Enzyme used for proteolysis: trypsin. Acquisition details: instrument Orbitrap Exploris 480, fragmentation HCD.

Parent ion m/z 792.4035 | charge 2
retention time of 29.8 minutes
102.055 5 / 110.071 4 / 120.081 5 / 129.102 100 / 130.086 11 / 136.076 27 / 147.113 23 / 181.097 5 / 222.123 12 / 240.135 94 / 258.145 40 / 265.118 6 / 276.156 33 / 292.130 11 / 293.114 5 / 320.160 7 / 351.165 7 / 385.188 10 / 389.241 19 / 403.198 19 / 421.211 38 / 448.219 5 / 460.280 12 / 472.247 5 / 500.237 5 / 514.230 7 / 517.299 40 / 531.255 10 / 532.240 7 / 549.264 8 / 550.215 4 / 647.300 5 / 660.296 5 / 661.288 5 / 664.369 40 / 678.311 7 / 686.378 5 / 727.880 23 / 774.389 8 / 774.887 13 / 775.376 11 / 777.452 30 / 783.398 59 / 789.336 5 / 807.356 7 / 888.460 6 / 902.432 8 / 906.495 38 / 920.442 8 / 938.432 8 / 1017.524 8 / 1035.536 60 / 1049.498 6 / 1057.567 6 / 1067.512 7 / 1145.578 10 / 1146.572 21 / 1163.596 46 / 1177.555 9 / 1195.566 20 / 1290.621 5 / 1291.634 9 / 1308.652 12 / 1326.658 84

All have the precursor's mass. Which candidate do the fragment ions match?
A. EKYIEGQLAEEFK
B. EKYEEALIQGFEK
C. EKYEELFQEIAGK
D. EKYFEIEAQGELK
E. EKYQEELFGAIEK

Candidate E: EKYQEELFGAIEK.

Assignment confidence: 99%
Matched peaks: {"102.055": "a1+", "120.081": "imm F", "129.102": "y1-H2O+", "130.086": "y1-NH3+", "136.076": "imm Y", "147.113": "y1+", "240.135": "b2-H2O+", "258.145": "b2+", "276.156": "y2+", "292.130": "internal YQ", "389.241": "y3+", "403.198": "b3-H2O+", "421.211": "b3+", "460.280": "y4+", "500.237": "internal QEEL", "517.299": "y5+", "531.255": "b4-H2O+", "532.240": "b4-NH3+", "549.264": "b4+", "550.215": "internal YQEE", "660.296": "b5-H2O+", "661.288": "b5-NH3+", "664.369": "y6+", "678.311": "b5+", "727.880": "y12++", "777.452": "y7+", "783.398": "precursor-H2O++", "789.336": "b6-H2O+", "807.356": "b6+", "902.432": "b7-H2O+", "906.495": "y8+", "920.442": "b7+", "1017.524": "y9-H2O+", "1035.536": "y9+", "1049.498": "b8-H2O+", "1067.512": "b8+", "1145.578": "y10-H2O+", "1146.572": "y10-NH3+", "1163.596": "y10+", "1177.555": "b10-H2O+", "1195.566": "b10+", "1291.634": "b11-NH3+", "1308.652": "b11+", "1326.658": "y11+"}